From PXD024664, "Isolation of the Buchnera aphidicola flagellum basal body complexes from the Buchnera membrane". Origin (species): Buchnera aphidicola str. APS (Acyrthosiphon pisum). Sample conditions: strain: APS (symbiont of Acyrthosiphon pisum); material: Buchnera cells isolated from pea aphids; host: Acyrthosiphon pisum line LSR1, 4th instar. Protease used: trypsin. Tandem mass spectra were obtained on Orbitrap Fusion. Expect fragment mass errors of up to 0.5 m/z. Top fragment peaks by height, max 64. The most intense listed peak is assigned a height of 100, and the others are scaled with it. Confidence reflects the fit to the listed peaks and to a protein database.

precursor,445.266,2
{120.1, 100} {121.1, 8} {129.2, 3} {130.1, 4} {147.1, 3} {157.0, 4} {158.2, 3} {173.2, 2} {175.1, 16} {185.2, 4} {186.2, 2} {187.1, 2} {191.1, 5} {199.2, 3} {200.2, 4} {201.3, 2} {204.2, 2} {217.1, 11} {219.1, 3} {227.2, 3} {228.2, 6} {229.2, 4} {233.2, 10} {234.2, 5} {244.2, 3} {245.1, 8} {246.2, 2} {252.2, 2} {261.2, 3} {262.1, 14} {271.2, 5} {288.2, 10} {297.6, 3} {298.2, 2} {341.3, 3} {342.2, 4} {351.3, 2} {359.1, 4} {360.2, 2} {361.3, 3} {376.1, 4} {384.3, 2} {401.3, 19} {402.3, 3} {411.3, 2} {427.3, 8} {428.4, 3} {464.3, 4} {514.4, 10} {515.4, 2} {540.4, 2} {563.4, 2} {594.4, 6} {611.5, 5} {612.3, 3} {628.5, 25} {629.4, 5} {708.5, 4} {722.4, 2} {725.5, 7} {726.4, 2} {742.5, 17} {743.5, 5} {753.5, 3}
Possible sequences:
1. FNNIILR, 0.99
Chemical formula: C41H68N12O10; Calculated mass: 888.5181 Da; Matched intensity: 40%; Bond coverage: 6 of 6; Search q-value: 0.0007; Neutral mass: 888.517 Da
Labelled peaks:
- y1 +R, 175.1
- y2 +L, 288.2
- y3 +I, 401.3
- y4 +I, 514.4
- y5 +N, 628.5
- y6 +N, 742.5
- b2 +FN, 262.1
- b3 +N, 376.1
- y2-NH3, 271.2
- y3-NH3, 384.3
- y5-NH3, 611.5
- y6-NH3, 725.5
- b2-H2O, 244.2
- b2-NH3, 245.1
- b3-NH3, 359.1
- y3 13C, 402.3
- y4 13C, 515.4
- y5-NH3 13C, 612.3
- y5 13C, 629.4
- y6-NH3 13C, 726.4
- y6 13C, 743.5